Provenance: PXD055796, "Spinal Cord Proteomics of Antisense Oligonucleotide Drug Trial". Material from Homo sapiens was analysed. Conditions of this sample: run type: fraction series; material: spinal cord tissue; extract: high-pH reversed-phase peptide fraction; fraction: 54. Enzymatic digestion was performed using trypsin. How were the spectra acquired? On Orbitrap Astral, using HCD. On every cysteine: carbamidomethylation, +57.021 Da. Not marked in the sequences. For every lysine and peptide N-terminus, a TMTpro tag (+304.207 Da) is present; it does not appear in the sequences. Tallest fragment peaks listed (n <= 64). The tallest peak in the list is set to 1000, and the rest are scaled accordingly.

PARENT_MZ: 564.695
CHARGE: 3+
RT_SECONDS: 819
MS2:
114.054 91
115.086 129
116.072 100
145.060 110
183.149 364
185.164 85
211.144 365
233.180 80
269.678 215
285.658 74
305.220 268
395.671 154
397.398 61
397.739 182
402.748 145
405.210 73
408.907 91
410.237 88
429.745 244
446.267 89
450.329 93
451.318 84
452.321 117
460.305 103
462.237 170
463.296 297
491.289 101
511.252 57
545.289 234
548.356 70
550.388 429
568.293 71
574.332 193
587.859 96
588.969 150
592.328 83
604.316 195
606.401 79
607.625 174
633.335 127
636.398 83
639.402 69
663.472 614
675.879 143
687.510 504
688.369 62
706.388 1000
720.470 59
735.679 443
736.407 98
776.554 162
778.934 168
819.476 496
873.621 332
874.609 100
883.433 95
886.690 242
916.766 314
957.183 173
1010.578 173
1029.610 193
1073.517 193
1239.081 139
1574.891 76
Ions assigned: 706.388 (b3) | 663.472 (y3) | 819.476 (b4) | 550.388 (y2) | 873.621 (y5) | 463.296 (a1) | 574.332 (b2-H2O) | 1029.610 (b6) | 776.554 (y4) | 491.289 (b1) | 451.318 (y1) | 688.369 (b3-H2O)
Peptide call: WTNIPLLVK - 0.99
Chemical formula: C69[13C]14H136N14[15N]4O18
Share of listed intensity explained: 33%
Backbone bonds with an ion: 7 of 8
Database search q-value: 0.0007
Taxon: Homo sapiens
Precursor neutral mass: 1691.063 Da